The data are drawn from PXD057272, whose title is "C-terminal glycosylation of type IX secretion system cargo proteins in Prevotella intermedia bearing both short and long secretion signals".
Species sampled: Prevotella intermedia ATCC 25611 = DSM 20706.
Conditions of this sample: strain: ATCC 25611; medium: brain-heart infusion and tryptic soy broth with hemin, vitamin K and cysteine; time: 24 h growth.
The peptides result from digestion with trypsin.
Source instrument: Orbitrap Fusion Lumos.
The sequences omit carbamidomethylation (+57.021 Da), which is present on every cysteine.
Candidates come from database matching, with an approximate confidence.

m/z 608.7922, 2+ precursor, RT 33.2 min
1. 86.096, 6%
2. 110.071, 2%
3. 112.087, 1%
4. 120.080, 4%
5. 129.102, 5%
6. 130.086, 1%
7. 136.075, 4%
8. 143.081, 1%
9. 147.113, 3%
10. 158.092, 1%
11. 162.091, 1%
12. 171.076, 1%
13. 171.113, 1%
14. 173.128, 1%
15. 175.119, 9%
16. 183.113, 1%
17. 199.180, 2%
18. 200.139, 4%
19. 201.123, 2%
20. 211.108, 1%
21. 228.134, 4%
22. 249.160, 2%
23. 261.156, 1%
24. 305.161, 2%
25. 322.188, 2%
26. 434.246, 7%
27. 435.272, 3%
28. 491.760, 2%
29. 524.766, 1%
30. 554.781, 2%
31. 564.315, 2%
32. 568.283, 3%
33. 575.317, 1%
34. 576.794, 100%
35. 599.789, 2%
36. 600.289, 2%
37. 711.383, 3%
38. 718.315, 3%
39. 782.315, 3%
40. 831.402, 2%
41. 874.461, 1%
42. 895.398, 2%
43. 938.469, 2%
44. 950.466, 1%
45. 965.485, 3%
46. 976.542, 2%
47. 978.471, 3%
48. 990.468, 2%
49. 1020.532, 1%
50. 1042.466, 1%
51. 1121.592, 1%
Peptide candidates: {"SM[Oxidation]DRFELFR": "99%"}
Precursor error: -0.7 ppm; Residues the ladder does not order: S1-M2
Matched peaks: y1 = 175.12, y2 = 322.19, y3 = 435.27, y4 = 564.32, y5 = 711.38, y6²⁺ = 434.25, y7²⁺ = 491.76, b6 = 782.32, b7 = 895.40, b8 = 1042.47, y1-NH3 = 158.09, y2-NH3 = 305.16, y7-NH3 = 965.49, b2-CH4SO = 171.08, b6-CH4SO = 718.32, b7-CH4SO = 831.40, b8-CH4SO = 978.47, prec-CH4SO²⁺ = 576.79, prec-H2O²⁺ = 599.79, immonium L/I = 86.10, immonium R-NH3 = 112.09, immonium F = 120.08, prec-H2O²⁺ M+1 = 600.29